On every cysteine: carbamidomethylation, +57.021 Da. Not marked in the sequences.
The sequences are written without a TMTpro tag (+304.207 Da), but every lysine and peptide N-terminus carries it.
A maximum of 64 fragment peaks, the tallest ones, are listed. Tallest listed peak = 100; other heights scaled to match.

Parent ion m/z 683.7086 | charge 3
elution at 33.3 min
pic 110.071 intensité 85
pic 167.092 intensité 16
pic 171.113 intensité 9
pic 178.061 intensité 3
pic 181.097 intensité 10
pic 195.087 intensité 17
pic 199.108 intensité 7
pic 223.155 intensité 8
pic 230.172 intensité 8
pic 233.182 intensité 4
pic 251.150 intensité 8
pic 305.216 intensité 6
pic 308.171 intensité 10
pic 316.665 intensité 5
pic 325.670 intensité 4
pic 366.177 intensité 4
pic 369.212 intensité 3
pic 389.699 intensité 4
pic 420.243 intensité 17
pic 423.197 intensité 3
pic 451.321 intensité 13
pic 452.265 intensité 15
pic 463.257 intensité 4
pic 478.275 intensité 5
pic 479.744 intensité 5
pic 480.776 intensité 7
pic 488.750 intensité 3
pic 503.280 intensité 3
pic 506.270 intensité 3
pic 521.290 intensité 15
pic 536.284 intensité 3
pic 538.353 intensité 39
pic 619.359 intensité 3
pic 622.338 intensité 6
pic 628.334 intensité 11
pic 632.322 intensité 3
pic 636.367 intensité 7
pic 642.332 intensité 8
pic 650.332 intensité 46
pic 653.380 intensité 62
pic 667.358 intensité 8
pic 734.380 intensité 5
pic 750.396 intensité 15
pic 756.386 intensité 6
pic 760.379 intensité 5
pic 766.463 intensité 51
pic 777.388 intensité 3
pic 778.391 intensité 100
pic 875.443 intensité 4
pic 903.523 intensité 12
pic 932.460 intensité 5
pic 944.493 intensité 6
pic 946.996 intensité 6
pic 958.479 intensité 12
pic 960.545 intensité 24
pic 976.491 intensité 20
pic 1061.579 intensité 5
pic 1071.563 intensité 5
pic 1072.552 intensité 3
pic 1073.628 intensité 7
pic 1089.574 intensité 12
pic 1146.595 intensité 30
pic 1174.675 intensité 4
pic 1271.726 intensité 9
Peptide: DTEQPTLGHLDSK, probability 99%
PTMs: only the fixed ones | Chemical formula: C76[13C]14H147N19[15N]4O30 | Error: +0.2 ppm | Cleavages seen: 12 of 12 | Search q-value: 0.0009 | Protein: Serine/threonine-protein kinase MARK2 (MARK2, Q7KZI7) | Neutral mass: 2048.104 Da
Labelled peaks:
451.321  y1
538.353  y2
653.380  y3
766.463  y4
903.523  y5
452.265  y5++
960.545  y6
480.776  y6++
1073.628  y7
1174.675  y8
1271.726  y9
636.367  y9++
420.243  b1
521.290  b2
650.332  b3
778.391  b4
875.443  b5
976.491  b6
1089.574  b7
1146.595  b8
642.332  b9++
756.386  b11++
503.280  b2-H2O
632.322  b3-H2O
760.379  b4-H2O
958.479  b6-H2O
1071.563  b7-H2O
1072.552  b7-NH3
622.338  a3
750.396  a4
1061.579  a7
167.092  int. GH-CO
171.113  int. LG
181.097  int. PT-H2O
195.087  int. GH
199.108  int. PT
223.155  int. HL-CO
251.150  int. HL
308.171  int. LGH
366.177  int. HLD
369.212  int. PTLG
423.197  int. GHLD
506.270  int. PTLGH
619.359  int. PTLGHL
110.071  immonium H
305.216  cleaved tag

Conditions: The sample comes from Homo sapiens. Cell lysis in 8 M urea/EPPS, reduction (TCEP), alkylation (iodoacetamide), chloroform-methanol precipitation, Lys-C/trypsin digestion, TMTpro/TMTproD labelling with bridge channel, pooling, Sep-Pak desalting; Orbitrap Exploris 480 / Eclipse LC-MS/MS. The sample: material: cells. Digested with trypsin. Fragmentation type: HCD.